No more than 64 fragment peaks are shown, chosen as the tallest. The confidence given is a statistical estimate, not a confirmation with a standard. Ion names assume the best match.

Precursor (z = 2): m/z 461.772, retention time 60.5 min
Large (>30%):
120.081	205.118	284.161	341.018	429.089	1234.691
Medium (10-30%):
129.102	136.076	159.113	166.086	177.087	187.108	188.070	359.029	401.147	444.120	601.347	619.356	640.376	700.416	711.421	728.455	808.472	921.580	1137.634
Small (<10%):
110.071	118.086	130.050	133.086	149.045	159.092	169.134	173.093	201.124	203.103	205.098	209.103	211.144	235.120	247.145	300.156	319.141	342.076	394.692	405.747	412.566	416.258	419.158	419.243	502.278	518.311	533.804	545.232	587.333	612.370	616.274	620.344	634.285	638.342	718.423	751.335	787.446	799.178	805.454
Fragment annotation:
205.118  y2
187.108  y2-H2O
601.347  b6-H2O
700.416  b7-H2O
619.356  b6
110.071  immonium H
787.446  b8-H2O
118.086  y1
718.423  b7
169.134  a2
518.311  b5
805.454  b8
Shortlist: {"VPHAITVSV": "secure, 98%"}
Formula: C42H71N11O12
Share of listed intensity explained: 18%
Bond coverage: 4 of 8
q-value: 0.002
Protein: Kinesin-like protein KIF23 (KIF23, Q02241)
Organism: Homo sapiens
Measured neutral mass: 921.529 Da
Order not fixed by the main ion series: V1-I5

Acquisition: Derived from Homo sapiens. Sample details: material: primary tumor tissue (colon); clinical group: colorectal adenocarcinoma; extract: HLA class I peptides (W6/32 immunoprecipitation). The peptides were measured without protease digestion. Data acquired on Orbitrap Ascend.